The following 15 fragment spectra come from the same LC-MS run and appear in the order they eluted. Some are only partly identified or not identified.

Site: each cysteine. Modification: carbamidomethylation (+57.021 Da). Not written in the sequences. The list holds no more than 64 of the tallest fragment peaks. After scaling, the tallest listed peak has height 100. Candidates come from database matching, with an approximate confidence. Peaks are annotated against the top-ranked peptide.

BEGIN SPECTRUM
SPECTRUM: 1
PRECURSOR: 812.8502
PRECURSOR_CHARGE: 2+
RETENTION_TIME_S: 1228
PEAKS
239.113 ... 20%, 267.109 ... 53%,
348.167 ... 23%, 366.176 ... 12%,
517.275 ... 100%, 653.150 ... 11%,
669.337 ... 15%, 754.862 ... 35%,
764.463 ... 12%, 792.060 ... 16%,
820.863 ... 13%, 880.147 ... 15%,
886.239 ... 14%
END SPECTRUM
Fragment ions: 239.113: a2 | 267.109: b2 | 348.167: b3-H2O | 366.176: b3 | 517.275: y5
Interpretation: HEVSASTQST(ph)PASSR
Posterior probability: 35%
Other candidates: HEVSASTQS(ph)TPASSR - 5%; HEVSAS(ph)TQSTPASSR - 5%

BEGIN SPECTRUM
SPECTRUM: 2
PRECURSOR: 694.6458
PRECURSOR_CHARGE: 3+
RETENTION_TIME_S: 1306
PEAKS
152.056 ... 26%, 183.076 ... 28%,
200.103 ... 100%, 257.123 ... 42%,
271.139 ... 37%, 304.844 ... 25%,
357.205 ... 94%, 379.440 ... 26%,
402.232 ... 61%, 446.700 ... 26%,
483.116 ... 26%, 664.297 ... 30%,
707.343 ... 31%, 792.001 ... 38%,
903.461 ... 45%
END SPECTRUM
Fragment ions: 271.139: b3 | 402.232: y4 | 446.700: y8-H2O²⁺
Interpretation: AAQQAASSSGQGQQAQT(ph)PTGK
Posterior probability: 55%
Other candidates: -

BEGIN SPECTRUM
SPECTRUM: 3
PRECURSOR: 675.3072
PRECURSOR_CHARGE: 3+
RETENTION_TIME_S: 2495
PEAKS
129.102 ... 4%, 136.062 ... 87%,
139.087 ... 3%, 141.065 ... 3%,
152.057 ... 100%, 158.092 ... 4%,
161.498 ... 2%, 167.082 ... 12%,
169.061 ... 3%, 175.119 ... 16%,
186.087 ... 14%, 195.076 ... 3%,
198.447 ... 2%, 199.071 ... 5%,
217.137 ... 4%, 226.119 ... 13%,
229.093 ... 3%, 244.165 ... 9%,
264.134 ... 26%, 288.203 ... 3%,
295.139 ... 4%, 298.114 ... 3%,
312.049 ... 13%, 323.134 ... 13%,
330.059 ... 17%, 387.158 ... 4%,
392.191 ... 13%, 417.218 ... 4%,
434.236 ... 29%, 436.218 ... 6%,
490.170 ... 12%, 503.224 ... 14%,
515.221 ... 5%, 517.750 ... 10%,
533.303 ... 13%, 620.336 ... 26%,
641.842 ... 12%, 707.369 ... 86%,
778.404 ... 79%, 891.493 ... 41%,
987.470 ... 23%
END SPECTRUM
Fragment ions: 158.092: a2 | 169.061: b2-NH3 | 175.119: y1 | 186.087: b2 | 226.119: internal PQ | 229.093: internal NN | 387.158: b4 | 434.236: y4 | 490.170: internal PS(ph)PQ | 515.221: b5 | 533.303: y5 | 620.336: y6 | 641.842: y13-H3PO4²⁺ | 707.369: y7 | 778.404: y8 | 891.493: y9
Interpretation: ANNSQEPS(ph)PQLASSVASTR
Posterior probability: 99%
Other candidates: -

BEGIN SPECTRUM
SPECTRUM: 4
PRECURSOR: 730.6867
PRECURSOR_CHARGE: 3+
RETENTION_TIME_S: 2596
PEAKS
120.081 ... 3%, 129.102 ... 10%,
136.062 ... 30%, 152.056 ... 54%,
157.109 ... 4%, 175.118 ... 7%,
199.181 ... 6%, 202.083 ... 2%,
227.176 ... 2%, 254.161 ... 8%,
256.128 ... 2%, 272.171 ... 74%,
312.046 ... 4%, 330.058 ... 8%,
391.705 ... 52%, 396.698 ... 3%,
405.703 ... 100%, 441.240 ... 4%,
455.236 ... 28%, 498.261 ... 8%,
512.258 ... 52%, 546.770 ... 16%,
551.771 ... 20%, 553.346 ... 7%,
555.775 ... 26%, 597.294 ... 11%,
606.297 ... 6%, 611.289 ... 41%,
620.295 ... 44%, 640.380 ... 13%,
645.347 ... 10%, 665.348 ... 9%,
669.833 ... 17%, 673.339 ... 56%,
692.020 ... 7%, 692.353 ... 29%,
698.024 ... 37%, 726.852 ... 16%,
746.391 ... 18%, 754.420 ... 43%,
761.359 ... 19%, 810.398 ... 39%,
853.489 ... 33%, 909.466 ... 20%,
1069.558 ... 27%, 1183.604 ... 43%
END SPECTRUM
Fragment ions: 120.081: imm F | 157.109: y1-H2O | 175.118: y1 | 202.083: internal NS | 254.161: b2 | 272.171: y2 | 396.698: b7-H2O²⁺ | 405.703: b7²⁺ | 455.236: b8²⁺ | 512.258: b9²⁺ | 546.770: b10-H2O²⁺ | 553.346: y5-H3PO4 | 555.775: b10²⁺ | 611.289: b11-H2O²⁺ | 620.295: b11²⁺ | 640.380: y6-H3PO4 | 645.347: a6 | 669.833: b12²⁺ | 673.339: b6 | 698.024: precursor-H3PO4³⁺ | 726.852: b13²⁺ | 754.420: y7-H3PO4 | 761.359: b14-H2O²⁺ | 810.398: b7 | 853.489: y8-H3PO4 | 909.466: b8 | 1069.558: y10-H3PO4 | 1183.604: y11-H3PO4
Interpretation: RPGQSFHVNSEVNSVLS(ph)PR
Posterior probability: 95%
Other candidates: -

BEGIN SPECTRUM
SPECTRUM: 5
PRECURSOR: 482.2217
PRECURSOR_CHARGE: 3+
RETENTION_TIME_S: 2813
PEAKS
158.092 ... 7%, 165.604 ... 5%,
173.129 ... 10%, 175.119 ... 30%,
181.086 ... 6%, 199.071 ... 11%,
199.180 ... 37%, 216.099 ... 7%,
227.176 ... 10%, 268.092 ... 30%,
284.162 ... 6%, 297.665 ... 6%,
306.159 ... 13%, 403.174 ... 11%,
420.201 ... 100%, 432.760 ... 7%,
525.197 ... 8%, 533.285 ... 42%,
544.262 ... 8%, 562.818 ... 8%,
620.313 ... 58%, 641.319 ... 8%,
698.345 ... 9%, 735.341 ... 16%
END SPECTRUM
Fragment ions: 158.092: y1-NH3 | 175.119: y1 | 199.180: a2 | 216.099: internal QS | 227.176: b2 | 306.159: y2 | 403.174: y3-NH3 | 420.201: y3 | 533.285: y4 | 620.313: y5 | 735.341: y6
Interpretation: ILS(ph)QSTDSLNMR
Posterior probability: 45%
Other candidates: ILSQS(ph)TDSLNMR - 40%; ILSQST(ph)DSLNMR - 10%

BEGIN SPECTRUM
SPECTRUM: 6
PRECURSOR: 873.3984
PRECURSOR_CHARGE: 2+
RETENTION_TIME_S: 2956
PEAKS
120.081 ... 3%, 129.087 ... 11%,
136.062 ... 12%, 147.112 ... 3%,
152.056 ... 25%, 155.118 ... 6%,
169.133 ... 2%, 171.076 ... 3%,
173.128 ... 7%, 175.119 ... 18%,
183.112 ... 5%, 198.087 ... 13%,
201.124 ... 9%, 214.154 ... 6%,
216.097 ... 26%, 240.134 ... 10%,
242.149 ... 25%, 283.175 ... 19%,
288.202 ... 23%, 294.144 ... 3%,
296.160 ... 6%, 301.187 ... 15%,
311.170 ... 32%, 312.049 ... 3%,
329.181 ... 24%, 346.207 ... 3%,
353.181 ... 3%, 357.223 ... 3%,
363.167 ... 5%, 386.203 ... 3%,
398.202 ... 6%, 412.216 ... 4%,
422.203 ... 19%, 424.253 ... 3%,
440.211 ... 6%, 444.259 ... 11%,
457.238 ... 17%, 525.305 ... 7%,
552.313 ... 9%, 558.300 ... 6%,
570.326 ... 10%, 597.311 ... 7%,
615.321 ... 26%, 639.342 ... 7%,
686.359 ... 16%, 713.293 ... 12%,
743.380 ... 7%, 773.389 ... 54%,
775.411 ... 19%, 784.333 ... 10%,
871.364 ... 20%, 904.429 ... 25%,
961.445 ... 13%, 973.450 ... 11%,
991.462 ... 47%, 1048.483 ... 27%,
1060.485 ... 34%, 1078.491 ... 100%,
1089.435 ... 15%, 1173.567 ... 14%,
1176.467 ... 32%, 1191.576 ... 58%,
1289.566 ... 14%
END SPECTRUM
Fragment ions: 173.128: internal SL-CO | 175.119: y1 | 183.112: internal SL-H2O | 198.087: b3-H2O | 201.124: internal SL | 214.154: internal LQ-CO | 216.097: b3 | 242.149: internal LQ | 288.202: y2 | 301.187: a4 | 311.170: b4-H2O | 329.181: b4 | 357.223: y3-H3PO4 | 386.203: internal GSLQ | 440.211: b5-NH3 | 444.259: y4-H3PO4 | 457.238: b5 | 552.313: b6-H2O | 558.300: y5-H3PO4 | 570.326: b6 | 615.321: y6-H3PO4 | 639.342: b7-H2O | 686.359: y7-H3PO4 | 713.293: y6 | 773.389: y8-H3PO4 | 784.333: y7 | 871.364: y8 | 904.429: y9-H3PO4 | 991.462: y10-H3PO4 | 1078.491: y11-H3PO4 | 1089.435: y10 | 1176.467: y11 | 1191.576: y12-H3PO4
Interpretation: AGSLQLSSMSAGNSS(ph)LR
Posterior probability: 85%
Other candidates: AGSLQLSSMSAGNS(ph)SLR - 15%

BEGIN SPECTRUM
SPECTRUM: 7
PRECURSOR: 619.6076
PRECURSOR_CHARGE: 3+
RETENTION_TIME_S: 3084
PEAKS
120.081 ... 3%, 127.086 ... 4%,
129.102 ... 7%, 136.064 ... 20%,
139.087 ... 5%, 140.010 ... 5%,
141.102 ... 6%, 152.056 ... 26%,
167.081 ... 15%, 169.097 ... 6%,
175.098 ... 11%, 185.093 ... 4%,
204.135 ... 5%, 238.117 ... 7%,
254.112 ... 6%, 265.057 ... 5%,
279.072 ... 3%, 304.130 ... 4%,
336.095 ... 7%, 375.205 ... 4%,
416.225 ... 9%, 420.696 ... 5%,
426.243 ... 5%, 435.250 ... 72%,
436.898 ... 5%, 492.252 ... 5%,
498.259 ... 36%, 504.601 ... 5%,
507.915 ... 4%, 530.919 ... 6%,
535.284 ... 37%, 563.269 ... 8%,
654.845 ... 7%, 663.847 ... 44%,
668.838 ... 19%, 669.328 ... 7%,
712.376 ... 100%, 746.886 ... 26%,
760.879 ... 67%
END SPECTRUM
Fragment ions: 141.102: a2 | 167.081: internal PS-H2O | 169.097: b2 | 185.093: internal PS | 238.117: b3-H3PO4 | 265.057: internal PS(ph) | 336.095: b3 | 416.225: y4 | 426.243: y8-H2O²⁺ | 435.250: y8²⁺ | 507.915: y14³⁺ | 535.284: y10-H3PO4²⁺ | 663.847: y13-H3PO4²⁺ | 669.328: y12²⁺ | 712.376: y14-H3PO4²⁺
Interpretation: APS(ph)PSGLMS(ph)PSRLPGSR
Posterior probability: 85%
Other candidates: -

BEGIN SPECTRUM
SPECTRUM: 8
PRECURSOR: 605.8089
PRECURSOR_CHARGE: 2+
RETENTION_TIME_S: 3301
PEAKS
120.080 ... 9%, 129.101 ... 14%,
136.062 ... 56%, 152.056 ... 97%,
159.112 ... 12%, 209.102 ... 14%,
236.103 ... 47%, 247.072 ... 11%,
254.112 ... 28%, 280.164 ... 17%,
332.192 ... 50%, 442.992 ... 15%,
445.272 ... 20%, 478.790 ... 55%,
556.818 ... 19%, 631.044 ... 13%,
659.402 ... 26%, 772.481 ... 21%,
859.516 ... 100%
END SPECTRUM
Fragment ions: 129.101: y1-H2O | 254.112: b3-H3PO4 | 332.192: y4 | 445.272: y5 | 478.790: y10²⁺ | 556.818: precursor-H3PO4²⁺ | 659.402: y7 | 772.481: y8 | 859.516: y9
Interpretation: SS(ph)PSLTILAGGK
Posterior probability: 80%
Other candidates: S(ph)SPSLTILAGGK - 15%

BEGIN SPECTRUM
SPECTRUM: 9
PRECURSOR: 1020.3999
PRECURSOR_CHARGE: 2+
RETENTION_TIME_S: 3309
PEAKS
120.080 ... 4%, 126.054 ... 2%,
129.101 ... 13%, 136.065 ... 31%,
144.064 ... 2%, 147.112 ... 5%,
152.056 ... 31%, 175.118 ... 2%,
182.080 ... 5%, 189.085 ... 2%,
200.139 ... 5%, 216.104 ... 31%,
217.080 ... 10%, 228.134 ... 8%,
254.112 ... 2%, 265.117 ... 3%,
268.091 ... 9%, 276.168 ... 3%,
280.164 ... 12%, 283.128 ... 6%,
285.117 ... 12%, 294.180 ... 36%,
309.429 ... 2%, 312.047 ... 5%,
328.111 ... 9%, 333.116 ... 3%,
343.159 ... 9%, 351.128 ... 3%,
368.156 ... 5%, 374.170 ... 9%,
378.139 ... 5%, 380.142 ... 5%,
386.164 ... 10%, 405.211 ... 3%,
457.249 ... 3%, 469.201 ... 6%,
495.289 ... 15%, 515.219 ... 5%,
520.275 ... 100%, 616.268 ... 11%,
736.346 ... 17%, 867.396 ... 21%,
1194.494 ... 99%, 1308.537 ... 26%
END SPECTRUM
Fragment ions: 120.080: imm F | 129.101: y1-H2O | 147.112: y1 | 189.085: internal SE-CO | 217.080: internal SE | 276.168: y2-H2O | 285.117: b3-H3PO4 | 294.180: y2 | 328.111: internal PDD | 374.170: internal PEF | 386.164: b4-H3PO4 | 405.211: y3-H2O | 520.275: y4 | 736.346: y6 | 867.396: y7 | 1194.494: y10 | 1308.537: y11
Interpretation: SQS(ph)TTFNPDDMSEPEFK
Posterior probability: 45%
Other candidates: S(ph)QSTTFNPDDMSEPEFK - 30%; SQSTT(ph)FNPDDMSEPEFK - 10%; SQST(ph)TFNPDDMSEPEFK - 10%

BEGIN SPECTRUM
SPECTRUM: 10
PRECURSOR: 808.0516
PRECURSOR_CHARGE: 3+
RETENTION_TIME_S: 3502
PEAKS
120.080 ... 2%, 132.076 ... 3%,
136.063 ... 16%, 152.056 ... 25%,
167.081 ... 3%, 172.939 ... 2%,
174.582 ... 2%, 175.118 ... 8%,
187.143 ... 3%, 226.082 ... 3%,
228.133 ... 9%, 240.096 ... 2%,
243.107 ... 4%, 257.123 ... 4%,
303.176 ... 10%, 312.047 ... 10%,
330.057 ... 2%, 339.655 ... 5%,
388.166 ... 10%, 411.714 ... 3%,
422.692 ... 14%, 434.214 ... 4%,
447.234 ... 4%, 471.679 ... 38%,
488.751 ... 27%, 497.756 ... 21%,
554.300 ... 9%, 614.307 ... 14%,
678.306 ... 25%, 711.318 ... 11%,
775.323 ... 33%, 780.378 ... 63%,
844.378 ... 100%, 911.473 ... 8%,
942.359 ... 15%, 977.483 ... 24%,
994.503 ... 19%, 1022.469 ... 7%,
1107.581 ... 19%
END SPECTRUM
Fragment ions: 175.118: y1 | 228.133: internal LN | 240.096: b3-NH3 | 243.107: internal NQ | 257.123: b3 | 303.176: y2 | 339.655: y5²⁺ | 411.714: b8-H2O²⁺ | 422.692: y7-H3PO4²⁺ | 434.214: y3 | 447.234: b9-H2O²⁺ | 471.679: y7²⁺ | 497.756: b10-H2O²⁺ | 554.300: b11-H2O²⁺ | 614.307: y5-CH4SO | 678.306: y5 | 844.378: y7-H3PO4 | 911.473: b9 | 942.359: y7 | 994.503: b10-H2O | 1107.581: b11-H2O
Interpretation: QGAIYHGLATLLNQPS(ph)PM(ox)MQR
Posterior probability: 80%
Other candidates: QGAIYHGLATLLNQPS(ph)PMM(ox)QR - 10%

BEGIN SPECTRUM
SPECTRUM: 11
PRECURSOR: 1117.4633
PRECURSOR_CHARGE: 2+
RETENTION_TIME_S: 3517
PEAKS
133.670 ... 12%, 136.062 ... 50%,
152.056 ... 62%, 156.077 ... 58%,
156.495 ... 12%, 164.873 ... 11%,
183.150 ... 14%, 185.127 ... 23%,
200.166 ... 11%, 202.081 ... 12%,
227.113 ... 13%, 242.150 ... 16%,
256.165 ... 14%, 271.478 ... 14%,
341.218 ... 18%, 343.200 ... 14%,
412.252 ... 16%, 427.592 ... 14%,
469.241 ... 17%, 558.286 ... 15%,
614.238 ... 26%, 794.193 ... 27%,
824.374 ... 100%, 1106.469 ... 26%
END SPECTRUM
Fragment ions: 156.077: y1 | 185.127: b2 | 202.081: internal SN | 227.113: y2 | 256.165: b3 | 343.200: b4 | 558.286: b6 | 614.238: y5 | 824.374: y7
Interpretation: ALASNTSFFSGCS(ph)PIEEEAH
Posterior probability: 70%
Other candidates: ALASNTSFFS(ph)GCSPIEEEAH - 15%

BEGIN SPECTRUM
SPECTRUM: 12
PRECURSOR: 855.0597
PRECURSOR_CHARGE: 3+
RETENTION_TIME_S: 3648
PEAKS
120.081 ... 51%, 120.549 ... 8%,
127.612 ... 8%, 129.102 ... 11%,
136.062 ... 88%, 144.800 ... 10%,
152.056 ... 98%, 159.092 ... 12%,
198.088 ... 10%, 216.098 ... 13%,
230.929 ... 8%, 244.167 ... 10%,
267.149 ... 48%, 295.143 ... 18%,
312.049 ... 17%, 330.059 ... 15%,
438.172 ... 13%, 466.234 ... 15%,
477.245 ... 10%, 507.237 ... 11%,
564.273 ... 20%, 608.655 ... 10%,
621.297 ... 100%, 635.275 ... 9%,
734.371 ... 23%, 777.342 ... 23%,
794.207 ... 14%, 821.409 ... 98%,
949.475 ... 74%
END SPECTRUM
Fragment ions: 120.081: imm F | 159.092: imm W | 198.088: internal QS-H2O | 216.098: internal QS | 267.149: a2 | 295.143: b2 | 466.234: y9-H2O²⁺ | 477.245: y4 | 564.273: y5 | 621.297: y6 | 734.371: y7 | 777.342: y14²⁺ | 821.409: y8 | 949.475: y9
Interpretation: FFAQSQSLTPS(ph)PGWQSLGSSQSR
Posterior probability: 85%
Other candidates: -

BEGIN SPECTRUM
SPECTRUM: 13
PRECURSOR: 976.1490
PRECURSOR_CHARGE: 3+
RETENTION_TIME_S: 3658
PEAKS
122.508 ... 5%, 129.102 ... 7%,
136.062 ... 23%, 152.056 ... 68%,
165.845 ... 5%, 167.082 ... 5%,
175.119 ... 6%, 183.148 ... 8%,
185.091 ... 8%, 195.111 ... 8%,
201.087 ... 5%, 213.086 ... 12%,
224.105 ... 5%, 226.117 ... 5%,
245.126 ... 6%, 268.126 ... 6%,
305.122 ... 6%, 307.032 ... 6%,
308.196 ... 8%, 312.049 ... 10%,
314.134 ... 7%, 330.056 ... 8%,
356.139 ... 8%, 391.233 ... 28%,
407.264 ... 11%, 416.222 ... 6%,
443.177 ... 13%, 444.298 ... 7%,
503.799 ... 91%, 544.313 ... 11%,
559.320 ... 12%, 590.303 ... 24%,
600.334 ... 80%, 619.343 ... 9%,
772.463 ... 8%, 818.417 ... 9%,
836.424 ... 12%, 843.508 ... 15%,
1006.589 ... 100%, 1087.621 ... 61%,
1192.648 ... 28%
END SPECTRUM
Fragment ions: 129.102: y1-H2O | 167.082: b2-H2O | 185.091: b2 | 195.111: internal PP | 213.086: internal PD | 308.196: internal PPI | 314.134: b3 | 407.264: internal PPIV | 443.177: b4 | 503.799: y9²⁺ | 600.334: y5 | 619.343: internal PPIVPD | 1006.589: y9
Interpretation: SPEEPSTPGTVVSS(ph)PSISTPPIVPDIQK
Posterior probability: 15%
Other candidates: SPEEPST(ph)PGTVVSSPSISTPPIVPDIQK - 15%; SPEEPSTPGTVVSSPSIS(ph)TPPIVPDIQK - 5%; SPEEPS(ph)TPGTVVSSPSISTPPIVPDIQK - 5%

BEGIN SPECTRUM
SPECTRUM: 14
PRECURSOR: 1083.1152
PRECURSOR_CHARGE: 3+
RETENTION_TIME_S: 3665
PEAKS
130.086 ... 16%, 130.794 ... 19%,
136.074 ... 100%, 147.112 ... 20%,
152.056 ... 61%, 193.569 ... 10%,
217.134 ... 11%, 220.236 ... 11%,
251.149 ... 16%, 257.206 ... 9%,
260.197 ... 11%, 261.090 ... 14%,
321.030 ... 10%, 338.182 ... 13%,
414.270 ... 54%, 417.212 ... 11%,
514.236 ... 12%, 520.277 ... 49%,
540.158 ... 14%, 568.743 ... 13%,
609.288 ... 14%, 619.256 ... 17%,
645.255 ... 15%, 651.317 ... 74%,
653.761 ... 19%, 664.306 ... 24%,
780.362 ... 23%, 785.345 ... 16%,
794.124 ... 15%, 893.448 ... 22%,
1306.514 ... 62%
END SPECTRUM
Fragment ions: 130.086: y1-NH3 | 136.074: imm Y | 147.112: y1 | 251.149: b2 | 260.197: y2 | 261.090: internal EM | 338.182: b3 | 520.277: y4 | 568.743: b10²⁺ | 619.256: b11²⁺ | 651.317: y5 | 653.761: b12-H2O²⁺ | 664.306: b6 | 780.362: y6 | 893.448: y7 | 1306.514: b12-H2O
Interpretation: HLSPNDNENDTSYVIES(ph)DEDLEMEMLK
Posterior probability: 55%
Other candidates: HLSPNDNENDTS(ph)YVIESDEDLEMEMLK - 25%; HLSPNDNENDT(ph)SYVIESDEDLEMEMLK - 5%

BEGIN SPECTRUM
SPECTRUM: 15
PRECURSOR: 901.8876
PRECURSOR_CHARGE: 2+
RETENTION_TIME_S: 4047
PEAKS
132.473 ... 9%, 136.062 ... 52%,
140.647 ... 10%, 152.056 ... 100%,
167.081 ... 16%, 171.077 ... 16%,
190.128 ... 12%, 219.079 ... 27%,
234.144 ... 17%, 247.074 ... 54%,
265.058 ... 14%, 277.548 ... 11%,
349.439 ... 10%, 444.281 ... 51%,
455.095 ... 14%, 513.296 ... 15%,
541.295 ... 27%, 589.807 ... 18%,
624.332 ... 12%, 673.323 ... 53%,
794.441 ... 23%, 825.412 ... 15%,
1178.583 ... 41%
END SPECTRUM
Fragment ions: 219.079: a2 | 234.144: y2 | 247.074: b2 | 265.058: internal PS(ph) | 444.281: y4 | 513.296: y5-H3PO4 | 541.295: y10-H3PO4²⁺ | 673.323: y12-H3PO4²⁺ | 825.412: y7
Interpretation: DMLPS(ph)PEQTLS(ph)PLSK
Posterior probability: 95%
Other candidates: -

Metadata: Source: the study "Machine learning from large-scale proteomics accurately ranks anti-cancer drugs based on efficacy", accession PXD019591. In terms of species, the sample is from Homo sapiens. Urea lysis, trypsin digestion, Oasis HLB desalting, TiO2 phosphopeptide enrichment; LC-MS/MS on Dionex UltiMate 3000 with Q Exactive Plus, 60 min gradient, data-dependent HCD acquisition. Sample conditions: material: cancer cell line. The proteins were cleaved with trypsin. Source instrument: Q Exactive Plus.